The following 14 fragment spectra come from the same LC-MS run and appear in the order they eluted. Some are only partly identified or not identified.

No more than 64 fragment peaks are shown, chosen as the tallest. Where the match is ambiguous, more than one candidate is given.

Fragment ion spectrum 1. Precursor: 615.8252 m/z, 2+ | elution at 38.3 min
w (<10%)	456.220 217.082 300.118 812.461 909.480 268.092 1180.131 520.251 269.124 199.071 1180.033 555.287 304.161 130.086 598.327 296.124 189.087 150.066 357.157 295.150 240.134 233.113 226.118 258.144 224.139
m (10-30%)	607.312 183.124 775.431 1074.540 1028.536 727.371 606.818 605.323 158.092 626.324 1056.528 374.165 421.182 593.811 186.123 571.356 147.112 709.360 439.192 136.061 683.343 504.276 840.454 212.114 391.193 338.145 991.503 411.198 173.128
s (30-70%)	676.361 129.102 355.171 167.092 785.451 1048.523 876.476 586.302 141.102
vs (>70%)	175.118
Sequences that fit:
#1 (+26)-RGDTVATLSER | 0.90
Modifications: an acetaldehyde adduct on the N-terminus
Precursor mass error: -0.5 ppm
Matched intensity: 59%
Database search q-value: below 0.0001
Order taken from the database: none
Assigned peaks:
158.092 → y1-17
175.118 → y1
183.124 → b1
189.087 → internal-DT-28
199.071 → internal-DT-18
217.082 → internal-DT
304.161 → y2
338.145 → b3-17
355.171 → b3
374.165 → y3-17
391.193 → y3
439.192 → b4-17
456.220 → b4
504.276 → y4
520.251 → b10-17^2+
555.287 → b5
598.327 → a6
605.323 → y5
606.818 → precursor-18^2+
607.312 → precursor-17^2+
626.324 → b6
676.361 → y6
709.360 → b7-18
727.371 → b7
775.431 → y7
812.461 → a8
840.454 → b8
876.476 → y8
909.480 → b9-18
991.503 → y9
1028.536 → a10
1048.523 → y10
1056.528 → b10

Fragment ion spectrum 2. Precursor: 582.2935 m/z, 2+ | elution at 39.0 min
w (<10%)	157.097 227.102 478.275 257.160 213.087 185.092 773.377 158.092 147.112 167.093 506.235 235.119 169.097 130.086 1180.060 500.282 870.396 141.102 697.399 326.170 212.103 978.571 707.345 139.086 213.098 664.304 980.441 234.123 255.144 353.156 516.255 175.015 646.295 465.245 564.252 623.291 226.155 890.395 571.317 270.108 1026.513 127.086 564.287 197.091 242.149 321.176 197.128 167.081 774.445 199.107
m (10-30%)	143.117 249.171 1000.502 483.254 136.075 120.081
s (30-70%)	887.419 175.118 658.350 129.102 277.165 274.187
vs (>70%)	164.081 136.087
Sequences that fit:
#1 (+26)-HINDSAPEVR | 0.85
Modifications: an acetaldehyde adduct on the N-terminus
Precursor mass error: -0.5 ppm
Matched intensity: 68%
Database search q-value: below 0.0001
Order taken from the database: P7-E8
Assigned peaks:
136.087 → a1
141.102 → internal-AP-28
158.092 → y1-17
164.081 → b1
169.097 → internal-AP
175.118 → y1
199.107 → internal-PE-28
227.102 → internal-PE
249.171 → a2
257.160 → y2-17
274.187 → y2
277.165 → b2
326.170 → internal-PEV
483.254 → y4-17
500.282 → y4
506.235 → b4
571.317 → y5
646.295 → b6-18
658.350 → y6
664.304 → b6
773.377 → y7
870.396 → y8-17
887.419 → y8
890.395 → b8
1000.502 → y9

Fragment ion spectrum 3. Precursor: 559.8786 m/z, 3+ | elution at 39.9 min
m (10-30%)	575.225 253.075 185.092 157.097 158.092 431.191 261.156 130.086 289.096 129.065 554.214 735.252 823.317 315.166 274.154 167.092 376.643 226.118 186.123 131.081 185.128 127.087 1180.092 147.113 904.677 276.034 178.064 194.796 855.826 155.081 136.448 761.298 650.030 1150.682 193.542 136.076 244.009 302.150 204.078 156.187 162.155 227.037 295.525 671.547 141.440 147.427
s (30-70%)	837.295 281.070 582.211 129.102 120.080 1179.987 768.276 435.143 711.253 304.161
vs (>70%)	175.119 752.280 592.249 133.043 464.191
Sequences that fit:
#1 C(pyrocam)HPGFEGSAC(cam)QC(cam)ER | 0.75
Assigned peaks:
120.080 → immonium F
127.087 → internal-PG-28
133.043 → immonium C(cam)
155.081 → internal-PG
158.092 → y1-17
175.119 → y1
253.075 → a2
281.070 → b2
289.096 → internal-C(cam)Q
302.150 → internal-PGF
304.161 → y2
376.643 → y5^2+
431.191 → internal-PGFE
435.143 → b4
464.191 → y3
554.214 → a5
575.225 → y4-17
582.211 → b5
592.249 → y4
711.253 → b6
735.252 → y5-17
752.280 → y5
768.276 → b7
823.317 → y6
837.295 → b8-18

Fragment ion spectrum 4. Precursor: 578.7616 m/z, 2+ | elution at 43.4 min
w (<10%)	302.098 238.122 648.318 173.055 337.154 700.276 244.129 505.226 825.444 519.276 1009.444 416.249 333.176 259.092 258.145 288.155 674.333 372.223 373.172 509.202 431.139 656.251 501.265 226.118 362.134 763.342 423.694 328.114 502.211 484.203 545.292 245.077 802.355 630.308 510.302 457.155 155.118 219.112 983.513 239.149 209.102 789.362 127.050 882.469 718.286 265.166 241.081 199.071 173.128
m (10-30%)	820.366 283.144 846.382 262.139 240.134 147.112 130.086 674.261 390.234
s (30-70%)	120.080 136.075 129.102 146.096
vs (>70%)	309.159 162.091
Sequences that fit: none found

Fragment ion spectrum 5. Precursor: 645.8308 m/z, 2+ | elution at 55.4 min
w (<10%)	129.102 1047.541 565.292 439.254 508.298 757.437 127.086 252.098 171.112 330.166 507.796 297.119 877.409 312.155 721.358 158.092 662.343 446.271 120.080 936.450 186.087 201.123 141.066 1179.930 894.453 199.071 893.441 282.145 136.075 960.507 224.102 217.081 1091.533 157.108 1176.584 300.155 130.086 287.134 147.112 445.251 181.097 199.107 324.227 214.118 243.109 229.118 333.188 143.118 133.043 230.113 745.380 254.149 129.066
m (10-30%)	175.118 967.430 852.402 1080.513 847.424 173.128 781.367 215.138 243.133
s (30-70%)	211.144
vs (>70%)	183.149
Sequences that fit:
#1 (+26)-ALLDASETTSTR | 0.85
Modifications: an acetaldehyde adduct on the N-terminus
Precursor mass error: +0.6 ppm
Matched intensity: 56%
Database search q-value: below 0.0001
Order taken from the database: A1-L2, S6-E7, T8-T11
Assigned peaks:
157.108 → y1-18
158.092 → y1-17
175.118 → y1
183.149 → a2
199.071 → internal-SE-18
201.123 → internal-LD-28
211.144 → b2
217.081 → internal-SE
229.118 → internal-LD
300.155 → internal-LDA
324.227 → b3
439.254 → b4
565.292 → y5
781.367 → y7
852.402 → y8
967.430 → y9
1080.513 → y10

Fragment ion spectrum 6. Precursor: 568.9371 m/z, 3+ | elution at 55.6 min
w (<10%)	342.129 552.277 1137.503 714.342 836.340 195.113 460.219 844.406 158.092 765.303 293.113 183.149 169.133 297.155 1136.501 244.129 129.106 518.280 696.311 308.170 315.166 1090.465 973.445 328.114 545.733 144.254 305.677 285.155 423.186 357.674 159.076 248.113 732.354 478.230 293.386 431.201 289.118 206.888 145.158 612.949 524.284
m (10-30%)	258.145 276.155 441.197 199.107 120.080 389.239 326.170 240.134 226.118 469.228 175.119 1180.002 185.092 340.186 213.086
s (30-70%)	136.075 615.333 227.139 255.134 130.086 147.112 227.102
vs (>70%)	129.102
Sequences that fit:
#1 (+26)-LDADKYENDPELEK | 0.90
Modifications: an acetaldehyde adduct on the N-terminus
Precursor mass error: +0.3 ppm
Matched intensity: 78%
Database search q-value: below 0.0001
Order taken from the database: L1-D2, N8-D9
Assigned peaks:
129.102 → y1-18
130.086 → y1-17
136.075 → immonium Y
147.112 → y1
185.092 → internal-DP-28
199.107 → internal-PE-28
213.086 → internal-DP
227.102 → internal-PE
227.139 → a2
244.129 → internal-DK
255.134 → b2
258.145 → y2-18
276.155 → y2
293.113 → internal-YE
308.170 → y5^2+
315.166 → internal-ADK
326.170 → b3
340.186 → internal-PEL
342.129 → internal-DPE
357.674 → b6-18^2+
389.239 → y3
423.186 → b4-18
431.201 → b7^2+
441.197 → b4
469.228 → internal-PELE
478.230 → internal-ADKY
518.280 → y4
545.733 → b9^2+
615.333 → y5
714.342 → b6-18
732.354 → b6
844.406 → y7
973.445 → y8
1090.465 → b9
1136.501 → y9
1137.503 → y9 isotope

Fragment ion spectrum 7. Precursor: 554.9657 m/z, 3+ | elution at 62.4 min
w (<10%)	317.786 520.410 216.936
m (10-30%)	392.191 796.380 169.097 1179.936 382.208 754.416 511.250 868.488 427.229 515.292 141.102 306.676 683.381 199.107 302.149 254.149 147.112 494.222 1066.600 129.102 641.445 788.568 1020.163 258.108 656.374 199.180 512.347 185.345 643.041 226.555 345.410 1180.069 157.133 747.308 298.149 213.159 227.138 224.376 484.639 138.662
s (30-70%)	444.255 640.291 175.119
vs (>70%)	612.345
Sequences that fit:
#1 (+26)-INQEEVGLAAPAPTAR | 0.90
Modifications: an acetaldehyde adduct on the N-terminus
Precursor mass error: +1.0 ppm
Matched intensity: 56%
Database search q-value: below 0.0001
Order taken from the database: I1-N2, V6-G7, P13-A15
Assigned peaks:
141.102 → internal-AP-28
169.097 → internal-AP
175.119 → y1
199.107 → internal-PT
254.149 → b2
258.108 → internal-QE
306.676 → y6^2+
382.208 → b3
427.229 → y4-17
444.255 → y4
494.222 → b4-17
511.250 → b4
515.292 → y5
612.345 → y6
640.291 → b5
683.381 → y7
754.416 → y8
796.380 → b7

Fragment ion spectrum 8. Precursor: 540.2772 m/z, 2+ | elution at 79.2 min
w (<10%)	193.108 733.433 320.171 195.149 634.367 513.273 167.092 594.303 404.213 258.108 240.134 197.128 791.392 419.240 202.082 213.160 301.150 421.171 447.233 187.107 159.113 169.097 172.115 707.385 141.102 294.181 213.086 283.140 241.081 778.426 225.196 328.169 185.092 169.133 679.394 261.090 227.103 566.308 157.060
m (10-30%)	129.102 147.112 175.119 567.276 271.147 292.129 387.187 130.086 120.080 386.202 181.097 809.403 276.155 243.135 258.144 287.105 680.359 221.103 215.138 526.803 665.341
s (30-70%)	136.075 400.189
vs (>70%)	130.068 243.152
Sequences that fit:
#1 (+26)-LMEIYQEK | 0.90
Modifications: an acetaldehyde adduct on the N-terminus
Precursor mass error: +2.7 ppm
Matched intensity: 53%
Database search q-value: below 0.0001
Order taken from the database: L1-M2
Assigned peaks:
129.102 → y1-18
130.086 → y1-17
136.075 → immonium Y
147.112 → y1
215.138 → internal-EI-28
243.135 → internal-EI
243.152 → a2
258.108 → internal-QE
258.144 → y2-18
261.090 → internal-ME
271.147 → b2
276.155 → y2
292.129 → internal-YQ
386.202 → y3-18
387.187 → y3-17
400.189 → b3
404.213 → y3
421.171 → internal-YQE
513.273 → b4
567.276 → y4
680.359 → y5
791.392 → y6-18
809.403 → y6

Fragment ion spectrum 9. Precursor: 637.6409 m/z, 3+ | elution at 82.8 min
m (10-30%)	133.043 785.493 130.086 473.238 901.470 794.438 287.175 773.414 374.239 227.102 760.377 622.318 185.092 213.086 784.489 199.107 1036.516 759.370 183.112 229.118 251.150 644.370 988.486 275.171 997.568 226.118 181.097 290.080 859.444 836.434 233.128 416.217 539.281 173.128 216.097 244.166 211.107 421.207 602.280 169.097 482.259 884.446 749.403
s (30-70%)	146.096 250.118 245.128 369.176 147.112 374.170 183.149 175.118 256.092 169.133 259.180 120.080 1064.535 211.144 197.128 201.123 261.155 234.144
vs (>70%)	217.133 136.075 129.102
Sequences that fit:
#1 (+26)-FAEVEC(cam)LAESHQHLSK | 0.90
Modifications: an acetaldehyde adduct on the N-terminus and carbamidomethylation on C6
Precursor mass error: +0.8 ppm
Matched intensity: 34%
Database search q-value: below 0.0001
Order taken from the database: F1-A2, C6-L7, A8-E9, H11-L14
Assigned peaks:
120.080 → immonium F
129.102 → y1-18
130.086 → y1-17
133.043 → immonium C(cam)
146.096 → a1
147.112 → y1
217.133 → a2
234.144 → y2
245.128 → b2
374.170 → b3
473.238 → b4
602.280 → b5
749.403 → y6
836.434 → y7
1036.516 → y9

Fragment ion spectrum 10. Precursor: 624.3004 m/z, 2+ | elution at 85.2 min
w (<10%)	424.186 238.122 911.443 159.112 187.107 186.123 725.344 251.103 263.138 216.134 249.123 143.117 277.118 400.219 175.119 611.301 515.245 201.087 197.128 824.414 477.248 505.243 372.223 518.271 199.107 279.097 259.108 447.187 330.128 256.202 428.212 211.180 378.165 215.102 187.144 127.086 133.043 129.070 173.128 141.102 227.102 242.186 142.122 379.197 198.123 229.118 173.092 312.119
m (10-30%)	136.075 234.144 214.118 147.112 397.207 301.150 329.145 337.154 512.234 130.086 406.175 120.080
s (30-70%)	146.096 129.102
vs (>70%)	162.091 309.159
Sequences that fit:
#1 (+26)-FYSVNVDYSK | 0.85
Modifications: an acetaldehyde adduct on the N-terminus
Precursor mass error: -0.6 ppm
Matched intensity: 69%
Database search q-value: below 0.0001
Order taken from the database: F1-Y2
Assigned peaks:
120.080 → immonium F
129.102 → y1-18
130.086 → y1-17
136.075 → immonium Y
146.096 → a1
147.112 → y1
159.112 → internal-SV-28
186.123 → internal-VN-28
187.107 → internal-SV
214.118 → internal-VN
215.102 → internal-VD
216.134 → y2-18
234.144 → y2
251.103 → internal-YS
279.097 → internal-DY
301.150 → internal-SVN
309.159 → a2
329.145 → internal-NVD
337.154 → b2
378.165 → internal-VDY
379.197 → y3-18
397.207 → y3
400.219 → internal-SVNV
406.175 → b3-18
424.186 → b3
428.212 → internal-VNVD
505.243 → b4-18
512.234 → y4
611.301 → y5
725.344 → y6
824.414 → y7
911.443 → y8

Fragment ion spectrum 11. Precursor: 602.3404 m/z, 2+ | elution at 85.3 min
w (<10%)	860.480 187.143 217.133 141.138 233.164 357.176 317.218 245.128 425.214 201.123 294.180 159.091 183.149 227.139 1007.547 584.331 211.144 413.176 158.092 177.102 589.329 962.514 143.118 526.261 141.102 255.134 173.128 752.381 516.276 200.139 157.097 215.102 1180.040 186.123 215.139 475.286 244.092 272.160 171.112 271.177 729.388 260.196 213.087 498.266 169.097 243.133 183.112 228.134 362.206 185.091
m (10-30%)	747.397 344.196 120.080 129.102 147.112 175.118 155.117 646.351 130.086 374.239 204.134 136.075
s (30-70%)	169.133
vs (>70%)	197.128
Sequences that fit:
#1 (+26)-VAFITGGGTGLGK | 0.85
Modifications: an acetaldehyde adduct on the N-terminus
Precursor mass error: +0.3 ppm
Matched intensity: 64%
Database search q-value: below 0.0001
Order taken from the database: V1-A2
Assigned peaks:
120.080 → immonium F
129.102 → y1-18
130.086 → y1-17
143.118 → internal-GL-28
147.112 → y1
169.133 → a2
171.112 → internal-GL
186.123 → y2-18
187.143 → internal-IT-28
197.128 → b2
204.134 → y2
215.139 → internal-IT
228.134 → internal-GLG
272.160 → internal-ITG
317.218 → y3
344.196 → b3
362.206 → internal-FIT
374.239 → y4
475.286 → y5
589.329 → y7
646.351 → y8
729.388 → b8
747.397 → y9
860.480 → y10
1007.547 → y11

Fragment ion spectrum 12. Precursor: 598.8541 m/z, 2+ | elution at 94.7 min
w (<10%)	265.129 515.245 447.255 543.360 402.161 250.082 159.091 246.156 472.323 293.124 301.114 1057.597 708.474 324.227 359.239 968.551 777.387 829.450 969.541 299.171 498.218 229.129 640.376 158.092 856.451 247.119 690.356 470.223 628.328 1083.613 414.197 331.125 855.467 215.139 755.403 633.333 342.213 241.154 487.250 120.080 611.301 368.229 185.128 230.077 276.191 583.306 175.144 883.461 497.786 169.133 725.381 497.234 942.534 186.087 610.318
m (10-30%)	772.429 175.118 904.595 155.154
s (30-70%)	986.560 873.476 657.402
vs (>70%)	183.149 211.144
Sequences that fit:
#1 (+26)-IALTDNALIAR | 0.80
Assigned peaks:
158.092 → y1-17
175.118 → y1
183.149 → a2
185.128 → internal-AL
186.087 → internal-NA
211.144 → b2
215.139 → internal-LT
229.129 → y2-17
230.077 → internal-DN
246.156 → y2
299.171 → internal-NAL
301.114 → internal-DNA
324.227 → b3
331.125 → internal-TDN
342.213 → y3-17
359.239 → y3
402.161 → internal-TDNA
414.197 → internal-DNAL
472.323 → y4
543.360 → y5
640.376 → y6-17
657.402 → y6
725.381 → b7
755.403 → y7-17
772.429 → y7
855.467 → y8-18
856.451 → y8-17
873.476 → y8
968.551 → y9-18
969.541 → y9-17
986.560 → y9
1057.597 → y10

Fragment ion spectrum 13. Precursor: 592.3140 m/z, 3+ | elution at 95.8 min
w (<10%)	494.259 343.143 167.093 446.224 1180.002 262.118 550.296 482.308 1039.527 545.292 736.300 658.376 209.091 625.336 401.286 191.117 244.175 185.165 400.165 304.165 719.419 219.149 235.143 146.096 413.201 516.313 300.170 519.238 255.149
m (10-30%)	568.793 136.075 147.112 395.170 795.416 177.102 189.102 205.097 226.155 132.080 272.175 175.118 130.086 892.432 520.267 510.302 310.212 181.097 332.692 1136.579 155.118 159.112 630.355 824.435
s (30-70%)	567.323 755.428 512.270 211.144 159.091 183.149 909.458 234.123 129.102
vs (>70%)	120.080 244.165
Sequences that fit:
#1 EPWLLPSQH(cam)NDIIR | 0.90
Modifications: carbamidomethylation on H9
Precursor mass error: +2.2 ppm
Matched intensity: 16%
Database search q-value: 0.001
Order taken from the database: E1-L4, S7-Q8
Assigned peaks:
159.091 → immonium W
175.118 → y1
209.091 → b2-18
395.170 → b3-18
401.286 → y3
516.313 → y4
520.267 → y8^2+
568.793 → y9^2+
625.336 → y10^2+
630.355 → y5
824.435 → y6
1039.527 → y8
1136.579 → y9

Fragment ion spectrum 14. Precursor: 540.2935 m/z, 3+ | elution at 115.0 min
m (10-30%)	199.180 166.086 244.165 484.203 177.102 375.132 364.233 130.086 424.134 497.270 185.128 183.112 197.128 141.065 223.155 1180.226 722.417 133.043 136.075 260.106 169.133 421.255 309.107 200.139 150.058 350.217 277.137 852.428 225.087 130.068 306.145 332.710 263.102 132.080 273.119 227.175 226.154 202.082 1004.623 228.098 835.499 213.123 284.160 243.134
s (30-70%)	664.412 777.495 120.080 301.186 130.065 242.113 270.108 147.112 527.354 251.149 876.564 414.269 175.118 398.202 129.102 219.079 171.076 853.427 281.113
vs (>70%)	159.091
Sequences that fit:
#1 (+26)-NEVDMQVLHLLGPK | 0.90
Modifications: an acetaldehyde adduct on the N-terminus
Precursor mass error: +2.3 ppm
Matched intensity: 40%
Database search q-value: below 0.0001
Order taken from the database: V3-D4
Assigned peaks:
129.102 → y1-18
130.086 → y1-17
141.065 → b1
147.112 → y1
226.154 → y2-18
242.113 → a2
244.165 → y2
270.108 → b2
284.160 → y3-17
301.186 → y3
332.710 → y6^2+
350.217 → internal-VLH
364.233 → internal-LHL
375.132 → internal-DMQ
414.269 → y4
421.255 → internal-HLLG
484.203 → b4
527.354 → y5
664.412 → y6
777.495 → y7
876.564 → y8
1004.623 → y9

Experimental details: The biological material was derived from Homo sapiens. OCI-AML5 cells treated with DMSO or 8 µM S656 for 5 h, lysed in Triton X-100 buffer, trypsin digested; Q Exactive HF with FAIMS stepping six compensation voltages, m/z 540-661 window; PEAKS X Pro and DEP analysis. Sample details: strain: OCI-AML5; material: cells. The peptides come from proteins digested with trypsin. Mass spectrometer Q Exactive HF, fragmentation HCD.